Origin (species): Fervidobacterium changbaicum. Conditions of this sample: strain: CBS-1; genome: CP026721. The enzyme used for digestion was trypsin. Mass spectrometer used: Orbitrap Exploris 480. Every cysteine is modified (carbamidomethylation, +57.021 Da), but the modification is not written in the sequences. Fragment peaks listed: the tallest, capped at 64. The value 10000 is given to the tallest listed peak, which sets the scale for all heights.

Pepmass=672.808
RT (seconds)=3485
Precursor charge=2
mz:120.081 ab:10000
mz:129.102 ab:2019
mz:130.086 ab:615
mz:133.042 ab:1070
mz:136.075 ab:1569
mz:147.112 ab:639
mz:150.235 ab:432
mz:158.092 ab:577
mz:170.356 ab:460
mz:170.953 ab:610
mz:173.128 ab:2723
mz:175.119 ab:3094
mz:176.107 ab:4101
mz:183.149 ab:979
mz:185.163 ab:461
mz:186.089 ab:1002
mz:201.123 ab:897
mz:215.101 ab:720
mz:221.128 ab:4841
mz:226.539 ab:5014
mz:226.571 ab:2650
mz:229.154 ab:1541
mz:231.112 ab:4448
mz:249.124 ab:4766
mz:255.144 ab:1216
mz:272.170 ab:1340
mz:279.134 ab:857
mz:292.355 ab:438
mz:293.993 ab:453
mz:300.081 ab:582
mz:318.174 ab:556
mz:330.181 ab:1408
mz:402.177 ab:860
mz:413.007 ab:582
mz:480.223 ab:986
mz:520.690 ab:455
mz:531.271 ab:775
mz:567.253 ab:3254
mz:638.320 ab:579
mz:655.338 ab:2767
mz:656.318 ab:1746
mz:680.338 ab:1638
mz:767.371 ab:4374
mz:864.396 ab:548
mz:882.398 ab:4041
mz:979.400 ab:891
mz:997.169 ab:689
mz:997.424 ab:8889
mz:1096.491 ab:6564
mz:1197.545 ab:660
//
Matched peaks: 175.119 y1 +R; 480.223 y4 +SSM; 567.253 y5 +S; 680.338 y6 +I; 767.371 y7 +S; 882.398 y8 +D; 997.424 y9 +D; 1096.491 y10 +V; 1197.545 y11 +T; 249.124 b2 +FT; 158.092 y1-NH3; 864.396 y8-H2O; 231.112 b2-H2O; 330.181 b3-H2O; 221.128 a2; 173.128 int(TV-CO); 201.123 int(TV); 215.101 int(VD); 120.081 F immonium
Sequence: FTVDDSISSSMR (0.99)
Modified residues: none
Theoretical neutral mass: 1343.6027 Da
Cleavages seen: 9 of 11
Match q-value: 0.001
Source protein: PLP-dependent aminotransferase family protein (CBS1_01045, A0ABX5QUP2)
Location: 368-379
Stretches of unproven order: S9-M11